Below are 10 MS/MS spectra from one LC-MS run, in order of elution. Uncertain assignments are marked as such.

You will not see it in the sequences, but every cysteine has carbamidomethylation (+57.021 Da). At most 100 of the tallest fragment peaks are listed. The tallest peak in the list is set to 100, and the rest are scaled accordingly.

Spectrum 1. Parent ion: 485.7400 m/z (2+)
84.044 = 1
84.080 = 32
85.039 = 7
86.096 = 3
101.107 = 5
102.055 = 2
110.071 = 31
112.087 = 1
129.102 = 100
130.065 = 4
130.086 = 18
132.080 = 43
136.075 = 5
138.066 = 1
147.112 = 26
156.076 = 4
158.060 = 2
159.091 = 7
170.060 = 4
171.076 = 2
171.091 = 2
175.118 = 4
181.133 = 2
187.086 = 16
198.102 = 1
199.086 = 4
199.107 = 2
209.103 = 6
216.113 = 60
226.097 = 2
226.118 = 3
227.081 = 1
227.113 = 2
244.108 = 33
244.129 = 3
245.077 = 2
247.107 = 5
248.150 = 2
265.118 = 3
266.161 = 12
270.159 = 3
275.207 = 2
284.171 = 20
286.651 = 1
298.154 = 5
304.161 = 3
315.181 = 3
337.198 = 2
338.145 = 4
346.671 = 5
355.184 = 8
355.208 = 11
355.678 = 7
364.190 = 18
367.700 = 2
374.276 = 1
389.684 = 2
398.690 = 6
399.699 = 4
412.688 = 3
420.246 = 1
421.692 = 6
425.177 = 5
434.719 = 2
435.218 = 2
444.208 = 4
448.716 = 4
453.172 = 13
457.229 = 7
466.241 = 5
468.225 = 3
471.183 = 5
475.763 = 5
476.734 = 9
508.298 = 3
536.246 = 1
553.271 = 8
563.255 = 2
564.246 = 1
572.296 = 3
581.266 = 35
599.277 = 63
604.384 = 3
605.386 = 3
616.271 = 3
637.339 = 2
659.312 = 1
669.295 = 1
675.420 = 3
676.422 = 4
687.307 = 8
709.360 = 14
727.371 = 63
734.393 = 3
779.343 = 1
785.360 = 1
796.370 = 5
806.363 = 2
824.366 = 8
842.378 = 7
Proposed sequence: GWKDEAHK
Conf.: 90%
Other contenders: none in contention
Molecular formula: C43H63N13O13; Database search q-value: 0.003
Peak annotations:
y_1 +K 147.112
y_2 +H 284.171
y_3 +A 355.208
y_5 +DE 599.277
y_6 +K 727.371
y_6²⁺ 364.190
y_7²⁺ +W 457.229
b_2 +GW 244.108
b_5 +KDE 616.271
b_6 +A 687.307
b_7 +H 824.366
b_7²⁺ 412.688
y_1-H2O 129.102
y_1-NH3 130.086
y_2-H2O 266.161
y_3-H2O 337.198
y_4-H2O 466.241
y_5-H2O 581.266
y_6-H2O 709.360
y_6-H2O²⁺ 355.184
y_6-NH3²⁺ 355.678
y_7-NH3²⁺ 448.716
b_2-H2O 226.097
b_6-H2O 669.295
b_7-H2O 806.363
a_2 216.113
a_6 659.312
a_7 796.370
parent-H2O²⁺ 476.734
int(AH) 209.103
int(KD) 244.129
int(DE) 245.077
int(WK) 315.181
int(EAH) 338.145
int(KDEA) 444.208
int(DEAH) 453.172
immonium E-H2O 84.044
immonium K-NH3 84.080
immonium K 101.107
immonium E 102.055
immonium H 110.071
immonium W 159.091

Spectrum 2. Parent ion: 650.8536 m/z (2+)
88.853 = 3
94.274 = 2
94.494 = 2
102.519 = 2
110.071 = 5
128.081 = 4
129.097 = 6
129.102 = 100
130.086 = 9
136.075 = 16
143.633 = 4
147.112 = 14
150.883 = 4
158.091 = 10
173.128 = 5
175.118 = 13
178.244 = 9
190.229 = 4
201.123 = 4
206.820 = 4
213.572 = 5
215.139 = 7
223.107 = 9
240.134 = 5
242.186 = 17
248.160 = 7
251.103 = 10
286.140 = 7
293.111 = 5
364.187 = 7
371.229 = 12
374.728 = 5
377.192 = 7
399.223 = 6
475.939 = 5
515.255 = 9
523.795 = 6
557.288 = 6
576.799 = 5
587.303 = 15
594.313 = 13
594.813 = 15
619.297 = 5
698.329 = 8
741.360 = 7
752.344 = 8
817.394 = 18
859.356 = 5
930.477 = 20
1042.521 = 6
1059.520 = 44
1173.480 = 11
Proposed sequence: unknown

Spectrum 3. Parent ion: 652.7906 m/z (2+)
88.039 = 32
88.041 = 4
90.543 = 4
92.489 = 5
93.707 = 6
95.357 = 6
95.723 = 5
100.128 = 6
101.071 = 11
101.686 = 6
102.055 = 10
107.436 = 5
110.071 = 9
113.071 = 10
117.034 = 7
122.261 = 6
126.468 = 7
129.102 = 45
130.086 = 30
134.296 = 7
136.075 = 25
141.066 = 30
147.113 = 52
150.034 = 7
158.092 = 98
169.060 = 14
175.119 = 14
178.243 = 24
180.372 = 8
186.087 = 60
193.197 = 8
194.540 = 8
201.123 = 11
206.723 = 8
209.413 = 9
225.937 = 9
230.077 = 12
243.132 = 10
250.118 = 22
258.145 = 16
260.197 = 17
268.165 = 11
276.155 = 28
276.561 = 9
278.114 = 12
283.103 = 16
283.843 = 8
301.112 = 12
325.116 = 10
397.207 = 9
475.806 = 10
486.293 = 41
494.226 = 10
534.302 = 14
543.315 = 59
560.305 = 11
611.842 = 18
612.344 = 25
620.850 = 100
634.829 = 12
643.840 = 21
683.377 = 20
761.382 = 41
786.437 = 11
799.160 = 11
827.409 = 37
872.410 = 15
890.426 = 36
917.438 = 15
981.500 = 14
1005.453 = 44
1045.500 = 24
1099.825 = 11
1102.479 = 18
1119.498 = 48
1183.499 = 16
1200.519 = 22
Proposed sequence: no confident match

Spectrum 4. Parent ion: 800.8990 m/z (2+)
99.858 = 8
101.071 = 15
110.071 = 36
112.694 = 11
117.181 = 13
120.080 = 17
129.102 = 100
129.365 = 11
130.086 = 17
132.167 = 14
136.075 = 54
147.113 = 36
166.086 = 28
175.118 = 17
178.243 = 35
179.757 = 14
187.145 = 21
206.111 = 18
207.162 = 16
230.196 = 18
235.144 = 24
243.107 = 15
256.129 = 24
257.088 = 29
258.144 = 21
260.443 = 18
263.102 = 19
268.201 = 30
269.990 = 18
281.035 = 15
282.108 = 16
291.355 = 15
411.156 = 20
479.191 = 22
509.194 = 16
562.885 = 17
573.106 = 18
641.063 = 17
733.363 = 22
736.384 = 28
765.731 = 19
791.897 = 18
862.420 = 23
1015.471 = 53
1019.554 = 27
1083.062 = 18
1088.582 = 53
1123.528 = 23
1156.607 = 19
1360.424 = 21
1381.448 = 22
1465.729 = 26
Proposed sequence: no reliable match

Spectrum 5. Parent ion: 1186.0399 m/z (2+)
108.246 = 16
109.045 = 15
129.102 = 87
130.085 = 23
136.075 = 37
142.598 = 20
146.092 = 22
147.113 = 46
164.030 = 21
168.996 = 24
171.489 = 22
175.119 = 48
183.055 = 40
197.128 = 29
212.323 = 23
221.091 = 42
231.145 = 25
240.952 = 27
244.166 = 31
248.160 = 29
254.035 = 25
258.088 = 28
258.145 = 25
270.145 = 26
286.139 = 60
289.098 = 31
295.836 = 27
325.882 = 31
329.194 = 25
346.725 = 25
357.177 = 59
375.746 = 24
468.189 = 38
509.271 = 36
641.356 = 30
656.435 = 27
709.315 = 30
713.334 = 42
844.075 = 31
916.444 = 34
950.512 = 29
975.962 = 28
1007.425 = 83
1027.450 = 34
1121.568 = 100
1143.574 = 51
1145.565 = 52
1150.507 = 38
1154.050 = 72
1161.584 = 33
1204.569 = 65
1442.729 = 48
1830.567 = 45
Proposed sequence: no confident match

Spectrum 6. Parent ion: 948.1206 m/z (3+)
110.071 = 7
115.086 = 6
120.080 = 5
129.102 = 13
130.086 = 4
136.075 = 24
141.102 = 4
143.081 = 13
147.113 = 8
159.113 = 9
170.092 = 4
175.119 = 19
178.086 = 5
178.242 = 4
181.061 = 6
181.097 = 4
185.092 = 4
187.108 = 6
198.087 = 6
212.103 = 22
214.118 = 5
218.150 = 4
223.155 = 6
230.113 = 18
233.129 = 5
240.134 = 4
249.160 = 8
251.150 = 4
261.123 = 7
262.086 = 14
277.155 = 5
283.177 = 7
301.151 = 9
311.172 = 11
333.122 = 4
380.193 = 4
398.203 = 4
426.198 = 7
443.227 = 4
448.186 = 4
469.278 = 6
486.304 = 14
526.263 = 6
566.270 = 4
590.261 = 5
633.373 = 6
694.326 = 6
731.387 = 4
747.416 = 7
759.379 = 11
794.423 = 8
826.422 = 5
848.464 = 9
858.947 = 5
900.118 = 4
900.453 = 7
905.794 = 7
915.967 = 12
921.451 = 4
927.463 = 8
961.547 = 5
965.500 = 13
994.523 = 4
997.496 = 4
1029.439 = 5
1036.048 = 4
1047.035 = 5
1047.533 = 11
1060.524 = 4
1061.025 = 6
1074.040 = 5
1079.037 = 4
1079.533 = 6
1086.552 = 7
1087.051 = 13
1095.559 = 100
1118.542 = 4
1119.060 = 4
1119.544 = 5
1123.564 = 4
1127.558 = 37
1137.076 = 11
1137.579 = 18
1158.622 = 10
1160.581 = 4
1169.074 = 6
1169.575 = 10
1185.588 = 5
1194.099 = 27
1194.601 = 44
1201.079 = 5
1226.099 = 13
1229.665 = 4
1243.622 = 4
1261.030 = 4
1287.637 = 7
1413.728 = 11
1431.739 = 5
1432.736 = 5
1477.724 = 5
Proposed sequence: no reliable match

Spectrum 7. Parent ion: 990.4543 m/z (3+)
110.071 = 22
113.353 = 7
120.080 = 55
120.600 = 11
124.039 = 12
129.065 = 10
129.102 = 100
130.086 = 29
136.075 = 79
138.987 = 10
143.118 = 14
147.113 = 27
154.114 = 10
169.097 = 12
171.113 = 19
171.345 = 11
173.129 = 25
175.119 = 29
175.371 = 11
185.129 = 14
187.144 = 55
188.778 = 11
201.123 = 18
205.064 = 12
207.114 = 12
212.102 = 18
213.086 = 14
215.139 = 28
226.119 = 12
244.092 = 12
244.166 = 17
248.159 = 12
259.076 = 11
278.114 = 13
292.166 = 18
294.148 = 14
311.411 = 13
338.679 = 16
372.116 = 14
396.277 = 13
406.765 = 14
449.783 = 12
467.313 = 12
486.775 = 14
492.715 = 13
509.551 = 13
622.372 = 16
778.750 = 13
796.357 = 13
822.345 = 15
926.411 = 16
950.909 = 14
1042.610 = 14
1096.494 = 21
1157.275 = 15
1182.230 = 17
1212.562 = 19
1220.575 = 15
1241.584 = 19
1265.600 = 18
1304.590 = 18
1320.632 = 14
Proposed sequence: no confident match

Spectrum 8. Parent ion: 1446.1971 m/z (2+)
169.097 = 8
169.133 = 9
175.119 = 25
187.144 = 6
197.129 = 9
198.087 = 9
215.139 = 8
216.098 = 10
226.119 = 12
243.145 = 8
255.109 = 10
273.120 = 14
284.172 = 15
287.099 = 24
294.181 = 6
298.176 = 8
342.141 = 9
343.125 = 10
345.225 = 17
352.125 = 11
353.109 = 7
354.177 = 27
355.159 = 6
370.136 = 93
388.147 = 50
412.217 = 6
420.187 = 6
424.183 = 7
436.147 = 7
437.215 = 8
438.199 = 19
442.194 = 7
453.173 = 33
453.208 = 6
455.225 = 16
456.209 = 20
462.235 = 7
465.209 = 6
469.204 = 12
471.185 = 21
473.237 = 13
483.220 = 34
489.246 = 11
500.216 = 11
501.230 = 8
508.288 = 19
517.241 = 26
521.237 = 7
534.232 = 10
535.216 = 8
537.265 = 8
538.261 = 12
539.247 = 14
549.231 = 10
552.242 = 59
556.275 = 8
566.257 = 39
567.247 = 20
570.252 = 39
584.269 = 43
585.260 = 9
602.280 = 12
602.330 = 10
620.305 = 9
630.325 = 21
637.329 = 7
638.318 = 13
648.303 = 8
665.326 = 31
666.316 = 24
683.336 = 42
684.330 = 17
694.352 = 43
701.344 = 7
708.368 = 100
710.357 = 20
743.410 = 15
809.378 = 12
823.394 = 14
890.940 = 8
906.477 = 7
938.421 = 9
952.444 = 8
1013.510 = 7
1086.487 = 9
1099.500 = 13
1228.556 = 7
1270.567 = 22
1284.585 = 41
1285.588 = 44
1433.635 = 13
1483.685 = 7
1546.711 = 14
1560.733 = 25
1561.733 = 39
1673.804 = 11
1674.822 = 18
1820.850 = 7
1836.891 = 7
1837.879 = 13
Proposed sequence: unknown

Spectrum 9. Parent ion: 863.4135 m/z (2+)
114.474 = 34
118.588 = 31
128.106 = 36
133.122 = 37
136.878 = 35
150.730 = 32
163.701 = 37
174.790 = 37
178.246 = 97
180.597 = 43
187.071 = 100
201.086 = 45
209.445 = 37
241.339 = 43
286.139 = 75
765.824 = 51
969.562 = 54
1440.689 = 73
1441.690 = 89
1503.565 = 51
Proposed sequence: unknown

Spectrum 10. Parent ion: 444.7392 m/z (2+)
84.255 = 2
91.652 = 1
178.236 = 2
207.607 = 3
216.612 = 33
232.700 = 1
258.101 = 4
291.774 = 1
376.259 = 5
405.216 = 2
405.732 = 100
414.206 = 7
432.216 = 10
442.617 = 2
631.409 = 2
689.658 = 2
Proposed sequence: no confident match

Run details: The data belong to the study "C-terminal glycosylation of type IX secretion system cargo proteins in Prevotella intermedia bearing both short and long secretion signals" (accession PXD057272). The sample material stems from Prevotella intermedia ATCC 25611 = DSM 20706. Sample conditions: strain: ATCC 25611; medium: brain-heart infusion and tryptic soy broth with hemin, vitamin K and cysteine; time: 24 h growth. Digestion was done with trypsin. Recorded on Orbitrap Fusion Lumos.